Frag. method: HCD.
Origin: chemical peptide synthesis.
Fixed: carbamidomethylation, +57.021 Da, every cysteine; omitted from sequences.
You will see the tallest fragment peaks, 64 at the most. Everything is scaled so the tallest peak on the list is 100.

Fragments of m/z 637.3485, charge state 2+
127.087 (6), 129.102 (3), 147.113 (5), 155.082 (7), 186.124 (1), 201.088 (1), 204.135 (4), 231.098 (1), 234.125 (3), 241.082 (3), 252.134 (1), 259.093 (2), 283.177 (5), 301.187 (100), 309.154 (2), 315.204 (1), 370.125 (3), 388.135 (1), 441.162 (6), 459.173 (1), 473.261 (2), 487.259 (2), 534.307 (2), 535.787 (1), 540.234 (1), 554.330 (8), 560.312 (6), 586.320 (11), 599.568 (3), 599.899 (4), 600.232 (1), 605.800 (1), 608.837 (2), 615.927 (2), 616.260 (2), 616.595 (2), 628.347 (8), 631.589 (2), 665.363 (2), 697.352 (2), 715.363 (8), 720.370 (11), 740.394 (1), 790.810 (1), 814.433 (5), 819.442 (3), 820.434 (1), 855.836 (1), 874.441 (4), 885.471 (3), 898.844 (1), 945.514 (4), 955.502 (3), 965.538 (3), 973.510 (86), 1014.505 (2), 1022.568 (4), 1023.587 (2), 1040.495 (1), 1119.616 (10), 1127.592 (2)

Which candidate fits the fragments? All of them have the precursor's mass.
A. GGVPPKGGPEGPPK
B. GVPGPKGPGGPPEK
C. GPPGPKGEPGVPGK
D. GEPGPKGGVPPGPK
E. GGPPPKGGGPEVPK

The answer is C.

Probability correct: 99%
Peak assignments: a(2) 127.087 | y(1)-H2O 129.102 | y(1) 147.113 | b(2) 155.082 | y(2)-H2O 186.124 | y(2) 204.135 | b(3)-H2O 234.125 | b(3) 252.134 | y(3)-H2O 283.177 | y(3) 301.187 | b(4) 309.154 | b(11)^2 487.259 | b(6) 534.307 | b(12)^2 535.787 | y(6) 554.330 | y(12)^2 560.312 | y(13)^2 608.837 | p-H2O^2 628.347 | y(7)-H2O 665.363 | b(8) 720.370 | y(8) 740.394 | b(10) 874.441 | a(11) 945.514 | b(11)-H2O 955.502 | y(10) 965.538 | b(11) 973.510 | y(11) 1022.568 | y(12) 1119.616 | b(13) 1127.592